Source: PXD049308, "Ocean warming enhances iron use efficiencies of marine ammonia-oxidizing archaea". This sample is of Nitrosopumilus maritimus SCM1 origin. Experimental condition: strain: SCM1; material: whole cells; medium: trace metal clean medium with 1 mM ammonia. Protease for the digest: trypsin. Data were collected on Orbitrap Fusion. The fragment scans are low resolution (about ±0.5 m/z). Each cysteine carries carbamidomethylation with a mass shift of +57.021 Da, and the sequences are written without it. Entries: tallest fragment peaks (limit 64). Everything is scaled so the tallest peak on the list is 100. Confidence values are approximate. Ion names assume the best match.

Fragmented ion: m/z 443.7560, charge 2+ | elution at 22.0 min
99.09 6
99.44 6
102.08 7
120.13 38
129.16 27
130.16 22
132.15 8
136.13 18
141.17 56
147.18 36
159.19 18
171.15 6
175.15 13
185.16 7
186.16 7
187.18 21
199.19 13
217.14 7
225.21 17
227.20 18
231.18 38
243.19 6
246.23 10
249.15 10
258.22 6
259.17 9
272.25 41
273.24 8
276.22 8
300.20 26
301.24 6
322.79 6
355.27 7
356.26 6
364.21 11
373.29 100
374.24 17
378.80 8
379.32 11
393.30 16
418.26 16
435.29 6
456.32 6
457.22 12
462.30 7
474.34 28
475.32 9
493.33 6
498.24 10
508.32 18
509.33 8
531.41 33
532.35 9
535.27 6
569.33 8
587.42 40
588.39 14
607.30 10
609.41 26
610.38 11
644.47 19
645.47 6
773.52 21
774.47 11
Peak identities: y1 +K (147.18), y2 +E (276.22), y3 +P (373.29), y4 +T (474.34), y5 +I (587.42), y6 +W (773.52), b2 +LW (300.20), y1-H2O (129.16), y2-H2O (258.22), y2-NH3 (259.17), y3-H2O (355.27), y4-H2O (456.32), a2 (272.25), imm(W) (159.19), y3 isotope (374.24), y4 isotope (475.32), y5 isotope (588.39), y6 isotope (774.47)
Possible peptides:
1) LWITPEK | 99%
Molecular formula: C43H67N9O11 | Calculated monoisotopic mass: 885.4960 Da | Bonds covered: 6 of 6 | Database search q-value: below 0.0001 | Protein match: Uncharacterized protein (Nmar_1270, A9A1I7) | Protein positions: 89-95 | Order not shown by the fragments: none